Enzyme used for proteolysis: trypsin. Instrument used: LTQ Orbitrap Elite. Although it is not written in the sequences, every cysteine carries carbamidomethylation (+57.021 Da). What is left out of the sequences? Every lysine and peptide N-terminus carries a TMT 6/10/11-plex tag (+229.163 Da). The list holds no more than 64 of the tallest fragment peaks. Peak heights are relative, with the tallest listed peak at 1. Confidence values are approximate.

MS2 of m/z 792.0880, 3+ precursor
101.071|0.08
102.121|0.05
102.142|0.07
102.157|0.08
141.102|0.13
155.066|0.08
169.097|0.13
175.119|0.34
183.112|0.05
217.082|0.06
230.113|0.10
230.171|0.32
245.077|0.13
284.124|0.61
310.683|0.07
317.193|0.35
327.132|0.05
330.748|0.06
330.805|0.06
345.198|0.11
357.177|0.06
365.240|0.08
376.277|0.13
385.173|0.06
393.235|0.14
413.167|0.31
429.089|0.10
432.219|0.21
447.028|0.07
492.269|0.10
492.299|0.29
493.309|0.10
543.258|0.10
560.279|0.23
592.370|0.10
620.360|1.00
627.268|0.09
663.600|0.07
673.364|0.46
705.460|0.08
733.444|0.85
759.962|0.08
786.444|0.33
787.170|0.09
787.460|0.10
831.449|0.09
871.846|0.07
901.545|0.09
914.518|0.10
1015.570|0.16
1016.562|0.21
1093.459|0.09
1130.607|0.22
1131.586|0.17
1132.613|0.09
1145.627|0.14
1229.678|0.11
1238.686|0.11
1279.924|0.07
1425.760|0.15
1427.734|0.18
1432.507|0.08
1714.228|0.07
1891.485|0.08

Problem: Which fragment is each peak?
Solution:
y1: 175.119
y3: 317.193
y4: 432.219
y5: 560.279
y6: 673.364
y7: 786.444
y8: 914.518
b1: 393.235
b2: 492.299
b3: 620.360
b4: 733.444
b6: 901.545
b7: 1016.562
y5-NH3: 543.258
a1: 365.240
a3: 592.370
int. PA-CO: 141.102
int. PA: 169.097
int. DT: 217.082
int. TQ: 230.113
int. DE: 245.077
int. PAD: 284.124
int. LQD: 357.177
int. PADE: 413.167
imm(Q): 101.071
cleaved tag: 230.171

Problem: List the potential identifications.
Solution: YVQLPADEVDTQLLQDAAR
P(correct): 99%
Could also be: -

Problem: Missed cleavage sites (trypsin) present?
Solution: No missed sites.

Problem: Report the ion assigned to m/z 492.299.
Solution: The ion at m/z 492.299 is b2, corresponding to the first 2 residues (YV), charge 1+.

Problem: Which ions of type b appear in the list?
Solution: b1, b2, b3, b4, b6 and b7.

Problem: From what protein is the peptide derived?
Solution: U6 snRNA-associated Sm-like protein LSm2 (Lsm2, A6KTP7), residues 105 to 123.